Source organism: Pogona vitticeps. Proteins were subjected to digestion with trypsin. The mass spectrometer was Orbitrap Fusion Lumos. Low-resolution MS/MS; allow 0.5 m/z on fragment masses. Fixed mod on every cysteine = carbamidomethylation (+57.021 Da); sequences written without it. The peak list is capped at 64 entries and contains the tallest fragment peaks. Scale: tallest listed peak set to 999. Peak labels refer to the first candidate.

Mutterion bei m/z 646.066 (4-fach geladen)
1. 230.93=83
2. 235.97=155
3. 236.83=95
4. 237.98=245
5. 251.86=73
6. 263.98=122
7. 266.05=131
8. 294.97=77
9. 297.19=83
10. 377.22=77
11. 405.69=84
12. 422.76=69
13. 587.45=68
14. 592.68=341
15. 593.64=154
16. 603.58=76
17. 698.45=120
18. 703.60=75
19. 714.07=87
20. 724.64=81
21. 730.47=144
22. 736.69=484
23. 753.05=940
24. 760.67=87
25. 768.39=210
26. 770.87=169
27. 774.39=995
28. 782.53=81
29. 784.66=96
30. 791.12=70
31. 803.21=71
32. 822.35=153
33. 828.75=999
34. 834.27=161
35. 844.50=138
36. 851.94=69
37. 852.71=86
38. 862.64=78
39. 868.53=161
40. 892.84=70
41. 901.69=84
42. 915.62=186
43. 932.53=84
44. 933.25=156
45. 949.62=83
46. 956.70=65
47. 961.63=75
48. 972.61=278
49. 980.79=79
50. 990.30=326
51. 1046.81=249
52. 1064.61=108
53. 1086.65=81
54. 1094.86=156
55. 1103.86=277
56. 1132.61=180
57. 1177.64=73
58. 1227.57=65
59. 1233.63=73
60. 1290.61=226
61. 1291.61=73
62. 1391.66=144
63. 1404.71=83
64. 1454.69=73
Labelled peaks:
| m/z | ion |
|---|---|
| 592.68 | y5 |
| 593.64 | y5 M+1 |
| 603.58 | b5 |
| 698.45 | y18+++ |
| 760.67 | y13++ |
| 834.27 | b15++ |
| 868.53 | y15++ |
| 915.62 | y7 or b16++ |
| 932.53 | y16++ |
| 961.63 | b8 |
| 972.61 | y8 |
| 990.30 | y17++ |
| 1046.81 | y18++ |
| 1094.86 | y19-H2O++ |
| 1103.86 | y19++ |
| 1132.61 | y9 |
| 1233.63 | y10 |
| 1290.61 | y11 |
| 1391.66 | y12 |
Plausible peptides:
* VYINLDKDTKTGTCGYCGLQFK 99%
Mods: only the fixed ones
Chemical formula: C113H177N29O36S2
Explained intensity: 31%
Bonds covered: 14 of 21
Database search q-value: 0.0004
Protein's organism: Pogona vitticeps
Neutral mass: 2580.235 Da